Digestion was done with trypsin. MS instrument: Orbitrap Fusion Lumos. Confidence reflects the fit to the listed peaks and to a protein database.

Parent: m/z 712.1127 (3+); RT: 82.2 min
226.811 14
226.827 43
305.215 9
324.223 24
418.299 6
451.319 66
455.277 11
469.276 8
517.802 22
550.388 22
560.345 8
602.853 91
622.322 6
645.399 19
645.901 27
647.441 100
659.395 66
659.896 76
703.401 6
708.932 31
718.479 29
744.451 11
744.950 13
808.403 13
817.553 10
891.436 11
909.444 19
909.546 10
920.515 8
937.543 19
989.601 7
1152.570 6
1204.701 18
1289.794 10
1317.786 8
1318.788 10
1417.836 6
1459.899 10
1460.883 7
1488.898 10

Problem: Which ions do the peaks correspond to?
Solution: 451.319 [y1], 550.388 [y2], 647.441 [y3], 324.223 [y3++], 718.479 [y4], 817.553 [y5], 937.543 [b5], 469.276 [b5++], 517.802 [b6++], 1204.701 [b8], 602.853 [b8++], 1317.786 [b9], 659.395 [b9++], 708.932 [b10++], 744.451 [b11++], 920.515 [b5-NH3], 909.546 [a5], 1289.794 [a9], 305.215 [intact tag], 659.896 [b9++ iso1], 744.950 [b11++ iso1], 1318.788 [b9 iso1]

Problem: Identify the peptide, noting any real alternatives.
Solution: (tmtpro)-REYALPIGLVAPVK(tmtpro)
Match probability: 99%
Other candidates: none

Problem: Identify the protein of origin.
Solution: Uncharacterized protein (Bd1960, Q6MLP7), residues 88 to 101.